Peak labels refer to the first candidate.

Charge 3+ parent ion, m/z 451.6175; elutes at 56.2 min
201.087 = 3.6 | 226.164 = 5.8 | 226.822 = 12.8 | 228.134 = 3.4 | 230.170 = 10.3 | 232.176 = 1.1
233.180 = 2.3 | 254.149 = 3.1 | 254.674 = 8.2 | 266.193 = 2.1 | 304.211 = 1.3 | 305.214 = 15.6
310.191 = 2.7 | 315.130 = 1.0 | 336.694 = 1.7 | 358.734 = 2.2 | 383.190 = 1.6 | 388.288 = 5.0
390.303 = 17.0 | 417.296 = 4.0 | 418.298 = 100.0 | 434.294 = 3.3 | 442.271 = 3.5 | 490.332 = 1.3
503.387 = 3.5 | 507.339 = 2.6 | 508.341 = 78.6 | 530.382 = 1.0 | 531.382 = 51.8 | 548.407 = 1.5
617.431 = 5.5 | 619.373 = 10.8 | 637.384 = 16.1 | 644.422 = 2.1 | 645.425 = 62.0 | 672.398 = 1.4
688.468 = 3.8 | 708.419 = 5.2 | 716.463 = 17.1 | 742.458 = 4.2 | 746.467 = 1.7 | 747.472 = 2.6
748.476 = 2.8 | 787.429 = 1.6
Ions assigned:
| m/z | ion |
|---|---|
| 226.164 | y(1)++ |
| 508.341 | y(2)+ |
| 254.674 | y(2)++ |
| 637.384 | y(3)+ |
| 708.419 | y(4)+ |
| 418.298 | b(1)+ |
| 531.382 | b(2)+ |
| 645.425 | b(3)+ |
| 716.463 | b(4)+ |
| 434.294 | y(1)-NH3+ |
| 490.332 | y(2)-H2O+ |
| 619.373 | y(3)-H2O+ |
| 310.191 | y(3)-H2O++ |
| 390.303 | a(1)+ |
| 503.387 | a(2)+ |
| 617.431 | a(3)+ |
| 688.468 | a(4)+ |
| 201.087 | int. AE |
| 228.134 | int. IN |
| 315.130 | int. NAE |
| 305.214 | tag ion |
Putative peptide: (tmtpro)-LINAEGK(tmtpro)
Certainty: likely
Runners-up: (tmtpro)-IINAEGK(tmtpro) (long shot)
The I/L forms fit the peaks equally well.
Neutral mass: 1351.831 Da

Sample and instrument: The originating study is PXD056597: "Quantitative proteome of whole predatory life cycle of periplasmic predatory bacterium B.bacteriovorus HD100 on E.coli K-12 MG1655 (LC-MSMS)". The sample analysed here came from Bdellovibrio bacteriovorus HD100. Sample details: strain: HD100 and K-12 MG1655; material: cell pellet; genotype: wild type; medium: Ca/HEPES buffer. The peptides come from proteins digested with trypsin. These spectra were measured on Orbitrap Fusion Lumos.